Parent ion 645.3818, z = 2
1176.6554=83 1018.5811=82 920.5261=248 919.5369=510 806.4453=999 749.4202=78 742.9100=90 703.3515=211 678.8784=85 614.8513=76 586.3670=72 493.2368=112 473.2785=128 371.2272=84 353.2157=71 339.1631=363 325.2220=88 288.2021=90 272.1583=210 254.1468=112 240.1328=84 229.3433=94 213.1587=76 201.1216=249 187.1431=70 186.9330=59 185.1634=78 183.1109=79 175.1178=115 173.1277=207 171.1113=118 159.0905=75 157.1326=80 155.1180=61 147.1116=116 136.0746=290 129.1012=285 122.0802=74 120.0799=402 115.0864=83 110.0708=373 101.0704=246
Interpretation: IGTVLGYLGLQR [0.99]
Modified residues: none; Formula: C59H100N16O16; Theoretical neutral mass: 1288.7503 Da; Precursor mass error: -1.0 ppm; Explained intensity: 55%; Cleavages seen: 9 of 11; Protein: Large ribosomal subunit assembly factor BipA (bipA, Q9KNJ4); Location: 255-266; Organism: Vibrio cholerae; Neutral mass: 1288.749 Da
Peaks accounted for: immonium Q 101.0704, immonium Y 136.0746, b2 171.1113, int TV-28 173.1277, y1 175.1178, int TV-18 183.1109, int VL-28 185.1634, int TV 201.1216, int VL 213.1587, b3-18 254.1468, b3 272.1583, b4-18 353.2157, b4 371.2272, y4 473.2785, y5 586.3670, y6 749.4202, y7 806.4453, y8 919.5369, y9 1018.5811, y11 1176.6554

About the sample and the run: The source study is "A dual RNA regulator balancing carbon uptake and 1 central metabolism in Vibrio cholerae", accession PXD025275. The biological material was derived from Vibrio cholerae O1 biovar El Tor str. N16961. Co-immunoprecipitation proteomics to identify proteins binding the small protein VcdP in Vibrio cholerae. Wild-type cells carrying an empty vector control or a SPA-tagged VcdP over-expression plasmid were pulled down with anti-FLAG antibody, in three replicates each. Experimental condition: material: cell lysate immunoprecipitate; genotype: wild type with SPA-tagged vcdP over-expression plasmid; treatment: anti-FLAG pull-down; medium: LB; time: mid-log phase. Cleaved with trypsin. Spectra from Q Exactive Plus, fragmentation method HCD.